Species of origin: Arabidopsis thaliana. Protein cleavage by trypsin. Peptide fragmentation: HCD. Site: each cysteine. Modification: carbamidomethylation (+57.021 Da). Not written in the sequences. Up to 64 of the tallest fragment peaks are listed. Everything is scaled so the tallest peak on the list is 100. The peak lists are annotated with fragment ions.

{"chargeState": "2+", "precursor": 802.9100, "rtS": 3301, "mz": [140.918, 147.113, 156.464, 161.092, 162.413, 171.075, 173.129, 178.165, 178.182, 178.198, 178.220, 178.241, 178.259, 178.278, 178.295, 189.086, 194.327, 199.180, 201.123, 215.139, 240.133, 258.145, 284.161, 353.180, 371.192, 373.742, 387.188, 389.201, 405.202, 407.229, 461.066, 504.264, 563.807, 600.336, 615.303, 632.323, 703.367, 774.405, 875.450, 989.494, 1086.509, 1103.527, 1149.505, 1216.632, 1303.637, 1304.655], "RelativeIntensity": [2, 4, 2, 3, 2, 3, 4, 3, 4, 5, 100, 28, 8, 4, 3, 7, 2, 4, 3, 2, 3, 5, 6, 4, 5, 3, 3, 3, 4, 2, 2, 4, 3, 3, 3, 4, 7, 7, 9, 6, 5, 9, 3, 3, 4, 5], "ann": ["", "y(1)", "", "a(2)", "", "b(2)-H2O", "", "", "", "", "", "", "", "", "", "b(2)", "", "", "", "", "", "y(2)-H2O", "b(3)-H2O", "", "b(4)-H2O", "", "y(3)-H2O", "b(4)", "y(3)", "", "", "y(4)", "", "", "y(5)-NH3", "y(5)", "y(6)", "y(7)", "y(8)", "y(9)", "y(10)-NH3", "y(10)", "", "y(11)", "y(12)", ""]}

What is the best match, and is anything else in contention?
{"STISLNNTAAQVEEK": "almost certain"}

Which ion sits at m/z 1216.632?
At m/z 1216.632 the ion is y(11), which denotes the last 11 residues (LNNTAAQVEEK), charge 1+.

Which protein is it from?
Signal recognition particle subunit SRP68 (At5g61970, A0A654GEA1), residues 519 to 533; it is shared, with other genes numbering 1.

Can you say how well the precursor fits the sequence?
With a calculated m/z of 802.9099, the error comes to +0.1 ppm.